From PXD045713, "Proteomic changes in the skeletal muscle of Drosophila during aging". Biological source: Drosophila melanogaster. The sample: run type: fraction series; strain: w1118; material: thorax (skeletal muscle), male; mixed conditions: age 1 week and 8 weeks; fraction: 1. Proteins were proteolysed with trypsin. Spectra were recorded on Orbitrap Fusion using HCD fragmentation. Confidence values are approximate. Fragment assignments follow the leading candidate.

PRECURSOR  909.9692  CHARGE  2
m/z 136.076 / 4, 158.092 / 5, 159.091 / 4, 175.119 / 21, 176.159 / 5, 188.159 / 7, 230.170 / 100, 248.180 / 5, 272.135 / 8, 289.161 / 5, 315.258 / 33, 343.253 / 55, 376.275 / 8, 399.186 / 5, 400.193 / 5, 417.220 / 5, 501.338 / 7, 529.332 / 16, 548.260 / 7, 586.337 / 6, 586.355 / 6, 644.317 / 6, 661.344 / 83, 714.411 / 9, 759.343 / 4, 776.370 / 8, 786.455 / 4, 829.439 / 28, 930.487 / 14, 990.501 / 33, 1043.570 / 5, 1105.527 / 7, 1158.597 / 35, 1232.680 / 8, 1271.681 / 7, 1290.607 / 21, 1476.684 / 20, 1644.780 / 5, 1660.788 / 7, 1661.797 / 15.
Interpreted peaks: 175.119 y1, 289.161 y2, 417.220 y3, 548.260 y4, 661.344 y5, 776.370 y6, 990.501 y8, 1105.527 y9, 1290.607 y11, 1476.684 y12, 343.253 b1, 529.332 b2, 586.355 b3, 714.411 b4, 829.439 b5, 930.487 b6, 1043.570 b7, 1158.597 b8, 1271.681 b9, 158.092 y1-NH3, 272.135 y2-NH3, 400.193 y3-NH3, 644.317 y5-NH3, 759.343 y6-NH3, 315.258 a1, 501.338 a2, 159.091 imm(W), 230.170 tag ion
Possible peptides:
  (+229.16)-LWGQDTIDLMQNR | confident, 99%
Theoretical neutral mass: 1817.9297 Da
Error: -3.2 ppm
Matched intensity: 88%
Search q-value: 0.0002
Precursor neutral mass: 1817.924 Da